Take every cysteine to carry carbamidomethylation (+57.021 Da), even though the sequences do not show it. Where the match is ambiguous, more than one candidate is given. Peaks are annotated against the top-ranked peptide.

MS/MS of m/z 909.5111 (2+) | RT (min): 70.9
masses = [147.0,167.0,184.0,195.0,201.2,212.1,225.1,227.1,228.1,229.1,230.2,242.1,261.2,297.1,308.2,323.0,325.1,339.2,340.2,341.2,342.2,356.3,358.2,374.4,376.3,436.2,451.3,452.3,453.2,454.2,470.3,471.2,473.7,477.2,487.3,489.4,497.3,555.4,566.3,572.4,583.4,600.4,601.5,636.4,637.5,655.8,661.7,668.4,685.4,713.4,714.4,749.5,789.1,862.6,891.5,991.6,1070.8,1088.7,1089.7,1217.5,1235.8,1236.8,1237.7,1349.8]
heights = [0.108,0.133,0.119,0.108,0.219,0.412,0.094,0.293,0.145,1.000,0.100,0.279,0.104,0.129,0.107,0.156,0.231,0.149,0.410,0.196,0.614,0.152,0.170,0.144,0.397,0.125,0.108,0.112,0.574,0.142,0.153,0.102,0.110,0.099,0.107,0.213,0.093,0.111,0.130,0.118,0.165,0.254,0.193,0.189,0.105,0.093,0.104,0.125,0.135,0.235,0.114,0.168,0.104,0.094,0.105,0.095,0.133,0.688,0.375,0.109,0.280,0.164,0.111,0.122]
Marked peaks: 147.0 = y1 +K; 376.3 = y4 +GTA; 489.4 = y5 +L; 636.4 = y6 +F; 749.5 = y7 +L; 862.6 = y8 +L; 991.6 = y9 +E; 1088.7 = y10 +P; 1235.8 = y11 +F; 229.1 = b2 +NN; 342.2 = b3 +L; 470.3 = b4 +Q; 583.4 = b5 +L; 358.2 = y4-H2O; 212.1 = b2-NH3; 325.1 = b3-NH3; 452.3 = b4-H2O; 453.2 = b4-NH3; 566.3 = b5-NH3; 713.4 = b6-NH3; 555.4 = a5; 201.2 = a2 or y2-NH3; 454.2 = b4-NH3 isotope; 637.5 = y6 isotope; 714.4 = b6-NH3 isotope; 1089.7 = y10 isotope; 1236.8 = y11 isotope
Top candidate: NNLQLFPELLFLGTAK
P(correct): 99%
Next best: n/a
Modified residues: none; Monoisotopic mass: 1817.0087 Da; Mass error: -0.6 ppm; Intensity explained: 58%; Cleavages seen: 12 of 15; Source protein: Slit homolog 2 protein (Slit2, Q9R1B9); Protein positions: 113-128; Taxon: Mus musculus; Precursor neutral mass: 1817.008 Da; Residues the ladder does not order: G13-A15

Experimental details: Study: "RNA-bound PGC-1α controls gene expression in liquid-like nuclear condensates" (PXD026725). Sample source (organism): Mus musculus. enzyme=trypsin. Fragment m/z values are accurate only to about 0.5.